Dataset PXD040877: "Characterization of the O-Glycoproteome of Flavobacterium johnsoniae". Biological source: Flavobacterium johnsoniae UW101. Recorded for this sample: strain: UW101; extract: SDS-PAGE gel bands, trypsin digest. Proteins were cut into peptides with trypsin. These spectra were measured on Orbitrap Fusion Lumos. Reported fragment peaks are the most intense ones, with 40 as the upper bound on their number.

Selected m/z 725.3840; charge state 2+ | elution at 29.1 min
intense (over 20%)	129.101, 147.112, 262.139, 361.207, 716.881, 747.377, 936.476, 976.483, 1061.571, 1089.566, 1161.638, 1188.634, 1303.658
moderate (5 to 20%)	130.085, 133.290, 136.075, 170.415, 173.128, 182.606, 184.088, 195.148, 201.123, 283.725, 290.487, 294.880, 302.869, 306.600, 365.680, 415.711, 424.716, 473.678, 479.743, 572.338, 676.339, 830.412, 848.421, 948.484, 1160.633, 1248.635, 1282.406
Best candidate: RNELYATQIVDK
Probability: 0.99
Other candidates: nothing close
Calculated monoisotopic mass: 1448.7623 Da
Mass error: -6.1 ppm
Intensity explained: 73%
Backbone bonds with an ion: 7 of 11
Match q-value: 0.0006
Protein: Acriflavin resistance protein (Fjoh_4285, A5FBY4)
Protein positions: 724-735
Taxon: Flavobacterium johnsoniae
Observed mass: 1448.753 Da
Fragment assignments:
mz,ion
976.483,b8
262.139,y2
1061.571,a9
1089.566,b9
147.112,y1
1303.658,b11
361.207,y3
1188.634,b10
747.377,b6
129.101,y1-18
415.711,b7-18^2
424.716,b7^2
830.412,b7-18
1160.633,a10
848.421,b7
676.339,b5
130.085,y1-17
136.075,imm. Y
479.743,b8-18^2
365.680,b6-17^2
948.484,a8